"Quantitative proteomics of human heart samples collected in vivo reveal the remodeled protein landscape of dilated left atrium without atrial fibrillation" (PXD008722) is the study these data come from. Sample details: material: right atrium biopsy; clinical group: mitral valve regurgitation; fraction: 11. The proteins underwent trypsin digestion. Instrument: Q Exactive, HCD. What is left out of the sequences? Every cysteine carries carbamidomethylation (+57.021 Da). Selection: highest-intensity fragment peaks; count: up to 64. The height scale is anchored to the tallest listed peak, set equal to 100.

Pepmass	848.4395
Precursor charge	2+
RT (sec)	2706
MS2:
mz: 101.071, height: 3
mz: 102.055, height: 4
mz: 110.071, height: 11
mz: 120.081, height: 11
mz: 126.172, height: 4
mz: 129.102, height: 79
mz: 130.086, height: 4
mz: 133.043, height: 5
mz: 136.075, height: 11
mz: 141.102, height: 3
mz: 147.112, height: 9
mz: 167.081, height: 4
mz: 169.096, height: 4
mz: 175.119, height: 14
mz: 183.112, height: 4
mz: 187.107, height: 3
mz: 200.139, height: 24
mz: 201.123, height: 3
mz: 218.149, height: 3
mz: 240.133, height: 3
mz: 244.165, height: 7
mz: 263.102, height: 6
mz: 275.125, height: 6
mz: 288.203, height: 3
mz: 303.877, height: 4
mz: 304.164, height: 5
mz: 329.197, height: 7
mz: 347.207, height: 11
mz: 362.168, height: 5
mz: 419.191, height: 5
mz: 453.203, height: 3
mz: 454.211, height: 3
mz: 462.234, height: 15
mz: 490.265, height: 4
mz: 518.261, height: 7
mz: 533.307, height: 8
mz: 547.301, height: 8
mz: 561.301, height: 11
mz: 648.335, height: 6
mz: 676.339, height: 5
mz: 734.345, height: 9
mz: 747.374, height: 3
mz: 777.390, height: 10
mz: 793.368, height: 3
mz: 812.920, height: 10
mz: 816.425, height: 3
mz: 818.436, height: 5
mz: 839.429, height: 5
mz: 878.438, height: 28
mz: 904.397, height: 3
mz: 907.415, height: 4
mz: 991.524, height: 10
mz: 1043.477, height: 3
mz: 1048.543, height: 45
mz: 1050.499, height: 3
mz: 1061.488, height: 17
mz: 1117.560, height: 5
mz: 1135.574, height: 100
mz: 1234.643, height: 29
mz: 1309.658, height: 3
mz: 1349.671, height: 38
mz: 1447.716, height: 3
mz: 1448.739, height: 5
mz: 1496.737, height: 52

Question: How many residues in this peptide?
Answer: Number of residues: 15.

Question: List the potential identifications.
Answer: AKFDVSGLTTEQMLR (confident, 99%)

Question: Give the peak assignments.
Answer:
- y10, 1135.57
- y13, 1496.74
- y9, 1048.54
- y12, 1349.67
- y11, 1234.64
- y7, 878.44
- b2, 200.14
- b4, 462.23
- y1, 175.12
- b3, 347.21
- F immonium, 120.08
- b5, 561.30
- y6, 777.39
- y8, 991.52
- y14^2+, 812.92
- a5, 533.31
- y4, 547.30
- b3-H2O, 329.20
- internal FD, 263.10
- b6, 648.34
- y5, 676.34
- internal FDV, 362.17
- y10-H2O, 1117.56
- b8, 818.44
- parent-H2O^2+, 839.43
- internal KFDV, 490.27
- internal VS-H2O, 169.10
- E immonium, 102.06
- b2-NH3, 183.11
- internal VS, 187.11
- y2, 288.20
- Q immonium, 101.07

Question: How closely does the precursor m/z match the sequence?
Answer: From the calculated m/z, 848.4404, an error of -1.0 ppm follows.

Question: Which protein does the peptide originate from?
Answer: Exopolyphosphatase PRUNE1 (PRUNE1, Q86TP1), residues 221 to 235.